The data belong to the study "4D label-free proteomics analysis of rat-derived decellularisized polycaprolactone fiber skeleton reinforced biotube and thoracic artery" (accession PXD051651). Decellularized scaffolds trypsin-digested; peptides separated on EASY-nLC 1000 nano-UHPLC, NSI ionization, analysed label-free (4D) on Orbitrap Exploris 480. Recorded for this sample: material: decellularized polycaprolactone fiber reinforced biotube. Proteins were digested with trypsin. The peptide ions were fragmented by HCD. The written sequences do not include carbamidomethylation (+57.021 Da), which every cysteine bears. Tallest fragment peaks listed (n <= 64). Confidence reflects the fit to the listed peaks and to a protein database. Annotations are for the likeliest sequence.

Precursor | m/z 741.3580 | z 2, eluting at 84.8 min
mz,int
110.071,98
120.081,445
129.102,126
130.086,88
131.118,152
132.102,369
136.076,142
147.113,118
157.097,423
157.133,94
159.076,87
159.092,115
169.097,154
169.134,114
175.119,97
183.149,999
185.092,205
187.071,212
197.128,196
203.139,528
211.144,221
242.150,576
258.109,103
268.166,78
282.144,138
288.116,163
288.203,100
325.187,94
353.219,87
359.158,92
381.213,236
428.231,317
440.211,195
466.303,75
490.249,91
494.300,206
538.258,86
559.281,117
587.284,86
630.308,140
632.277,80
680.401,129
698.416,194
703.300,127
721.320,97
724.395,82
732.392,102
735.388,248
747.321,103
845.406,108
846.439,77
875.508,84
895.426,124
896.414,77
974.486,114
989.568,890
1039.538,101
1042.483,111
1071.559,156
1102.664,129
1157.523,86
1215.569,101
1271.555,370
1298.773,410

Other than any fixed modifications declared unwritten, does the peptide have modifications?
None to report.

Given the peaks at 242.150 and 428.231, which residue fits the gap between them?
The step is 186.081; tryptophan (W) has residue mass 186.079 and matches it.

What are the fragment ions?
242.150: b2, 203.139: y2, 120.081: Imm-F, 132.102: y1, 428.231: b3, 630.308: b5, 159.092: Imm-W, 845.406: b8, 258.109: int GEA, 359.158: int TGEA, 490.249: y5

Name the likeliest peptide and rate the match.
#1 LQWMAGGTFTGEAL: confident, 99%